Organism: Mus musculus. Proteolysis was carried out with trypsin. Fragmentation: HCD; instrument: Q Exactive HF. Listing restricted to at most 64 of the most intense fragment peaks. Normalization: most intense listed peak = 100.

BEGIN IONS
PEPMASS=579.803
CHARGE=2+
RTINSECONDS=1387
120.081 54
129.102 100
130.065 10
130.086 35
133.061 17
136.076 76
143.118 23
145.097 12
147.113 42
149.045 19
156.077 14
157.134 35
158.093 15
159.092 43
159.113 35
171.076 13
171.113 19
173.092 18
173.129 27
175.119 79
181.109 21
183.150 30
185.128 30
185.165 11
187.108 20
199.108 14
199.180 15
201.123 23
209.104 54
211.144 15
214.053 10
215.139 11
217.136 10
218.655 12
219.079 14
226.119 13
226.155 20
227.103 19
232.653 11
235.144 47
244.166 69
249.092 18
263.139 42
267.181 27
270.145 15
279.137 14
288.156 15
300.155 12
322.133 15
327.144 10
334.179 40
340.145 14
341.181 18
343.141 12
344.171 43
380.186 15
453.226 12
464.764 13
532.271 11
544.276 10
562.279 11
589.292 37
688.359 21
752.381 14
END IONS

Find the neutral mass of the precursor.
Result 1157.591 Da; calc: (m/z − 1.00728) × 2.

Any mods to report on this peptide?
Nope.

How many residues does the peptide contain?
A total of 10 residues.

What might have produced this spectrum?
#1 HAMIVEAYPK (99%)

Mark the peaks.
129.102 y1-H2O; 136.076 Y immonium; 244.166 y2; 209.104 b2; 147.113 y1; 589.292 y5-H2O; 130.086 y1-NH3; 181.109 a2; 688.359 y6-H2O; 226.155 y2-H2O; 322.133 b3-H2O; 752.381 b7; 340.145 b3; 300.155 int VEA; 453.226 b4